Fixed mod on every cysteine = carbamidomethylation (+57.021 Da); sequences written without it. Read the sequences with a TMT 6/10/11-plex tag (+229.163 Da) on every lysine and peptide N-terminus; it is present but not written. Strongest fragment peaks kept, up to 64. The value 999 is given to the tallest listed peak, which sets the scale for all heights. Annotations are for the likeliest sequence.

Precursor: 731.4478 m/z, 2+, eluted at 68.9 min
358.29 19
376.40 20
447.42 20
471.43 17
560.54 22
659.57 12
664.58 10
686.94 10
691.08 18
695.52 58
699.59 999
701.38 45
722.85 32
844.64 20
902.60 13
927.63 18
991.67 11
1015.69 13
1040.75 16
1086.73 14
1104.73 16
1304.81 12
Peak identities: 560.54 -> y3, 447.42 -> y2, 844.64 -> y6, 376.40 -> y1, 471.43 -> b2, 902.60 -> b6, 1015.69 -> b7
Peptide candidates:
  QLM(+15.99)GQVLAK (90%)
Mods: oxidation on M3
Elemental formula: C59[13C]8H118N14[15N]2O17S
Calculated mass: 1460.8791 Da
Precursor error: +1.4 ppm
Intensity explained: 9%
Bonds covered: 5 of 8
Measured neutral mass: 1460.881 Da
Residues the ladder does not order: Q1-L2, G4-V6

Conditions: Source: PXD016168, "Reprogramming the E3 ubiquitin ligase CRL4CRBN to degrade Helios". The origin of the sample is Homo sapiens. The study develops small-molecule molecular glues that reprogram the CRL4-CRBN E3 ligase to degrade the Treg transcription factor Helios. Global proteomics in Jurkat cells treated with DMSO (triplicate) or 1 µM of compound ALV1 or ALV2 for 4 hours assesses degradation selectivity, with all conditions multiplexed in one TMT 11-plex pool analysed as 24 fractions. Sample conditions: run type: fraction series; strain: Jurkat; material: cells; health: T-cell acute lymphoblastic leukemia cell line; time: 4 hours; tmt channels: vehicle (DMSO) x3, ALV1 1 µM, ALV2 1 µM; fraction: 21. Digestion enzyme: trypsin. Fragmentation was carried out by CID, with Orbitrap Fusion Lumos as the instrument. The fragment scans are low resolution (about ±0.5 m/z).